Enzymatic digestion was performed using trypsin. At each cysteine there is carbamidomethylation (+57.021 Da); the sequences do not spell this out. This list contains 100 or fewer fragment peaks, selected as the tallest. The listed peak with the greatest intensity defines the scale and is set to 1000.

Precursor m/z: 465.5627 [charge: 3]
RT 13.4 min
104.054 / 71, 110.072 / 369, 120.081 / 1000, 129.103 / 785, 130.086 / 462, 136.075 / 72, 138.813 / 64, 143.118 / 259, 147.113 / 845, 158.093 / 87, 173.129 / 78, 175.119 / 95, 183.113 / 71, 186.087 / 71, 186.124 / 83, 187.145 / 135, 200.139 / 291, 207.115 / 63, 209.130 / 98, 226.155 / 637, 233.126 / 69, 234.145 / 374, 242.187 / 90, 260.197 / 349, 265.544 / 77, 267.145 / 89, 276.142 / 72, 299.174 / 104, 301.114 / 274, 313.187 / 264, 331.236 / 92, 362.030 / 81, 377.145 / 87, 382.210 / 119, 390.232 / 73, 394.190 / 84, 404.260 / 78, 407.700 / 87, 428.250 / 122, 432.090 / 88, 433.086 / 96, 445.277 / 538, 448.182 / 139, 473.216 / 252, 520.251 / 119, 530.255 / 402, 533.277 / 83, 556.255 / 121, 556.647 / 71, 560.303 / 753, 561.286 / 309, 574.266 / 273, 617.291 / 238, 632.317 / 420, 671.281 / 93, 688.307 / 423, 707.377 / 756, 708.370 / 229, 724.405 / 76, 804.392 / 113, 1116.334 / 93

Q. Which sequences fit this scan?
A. KPSCTNFDNAIK (confident, 99%)

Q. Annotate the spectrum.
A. 120.081 [imm. F], 129.103 [y1-H2O], 130.086 [y1-NH3], 147.113 [y1], 158.093 [internal NA-CO], 186.087 [internal NA], 209.130 [b2-NH3], 226.155 [b2], 242.187 [y2-H2O], 260.197 [y2], 301.114 [internal DNA], 313.187 [b3], 331.236 [y3], 377.145 [internal NFD], 428.250 [y4-NH3], 445.277 [y4], 448.182 [internal FDNA], 473.216 [b4], 556.255 [b5-H2O], 560.303 [y5], 574.266 [b5], 671.281 [b6-NH3], 688.307 [b6], 707.377 [y6], 804.392 [y7-NH3]

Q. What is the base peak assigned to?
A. The peak at m/z 120.081 comes from imm. F, that is, the immonium ion of phenylalanine.